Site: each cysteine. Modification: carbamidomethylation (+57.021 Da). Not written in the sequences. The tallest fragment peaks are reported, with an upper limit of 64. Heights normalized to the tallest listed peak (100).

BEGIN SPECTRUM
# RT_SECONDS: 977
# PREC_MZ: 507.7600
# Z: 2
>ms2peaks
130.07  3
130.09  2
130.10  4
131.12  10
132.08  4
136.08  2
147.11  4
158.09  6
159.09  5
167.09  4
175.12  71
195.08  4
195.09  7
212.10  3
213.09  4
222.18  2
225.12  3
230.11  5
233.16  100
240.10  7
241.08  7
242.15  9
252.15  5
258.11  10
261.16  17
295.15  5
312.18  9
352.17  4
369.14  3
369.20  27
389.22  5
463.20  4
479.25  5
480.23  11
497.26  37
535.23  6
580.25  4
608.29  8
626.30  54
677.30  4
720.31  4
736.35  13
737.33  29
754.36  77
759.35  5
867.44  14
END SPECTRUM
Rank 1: FLQEQGHR (almost certain)
Calculated monoisotopic mass: 1013.5043 Da | Precursor mass error: +1.2 ppm | Share of listed intensity explained: 85% | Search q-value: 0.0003 | Species: Equus caballus | Order not shown by the fragments: none
Annotation:
ion	m/z
y1-NH3	158.09
int(GH-CO)	167.09
y1	175.12
int(GH)	195.09
int(QE-CO)	230.11
a2	233.16
int(QE-H2O)	240.10
int(LQ)	242.15
int(QE)	258.11
b2	261.16
y2-NH3	295.15
y2	312.18
y3-NH3	352.17
y3	369.20
b3	389.22
y4-H2O	479.25
y4-NH3	480.23
y4	497.26
y5-H2O	608.29
y5	626.30
y6-H2O	736.35
y6-NH3	737.33
y6	754.36
y7	867.44

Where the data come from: The biological source of the sample is Equus caballus. Sample details: material: synovial fluid; health: osteochondrosis; extract: ProteoMiner low-abundance protein enrichment, on-bead tryptic digest. The peptides come from proteins digested with trypsin. Acquisition instrument: Q Exactive.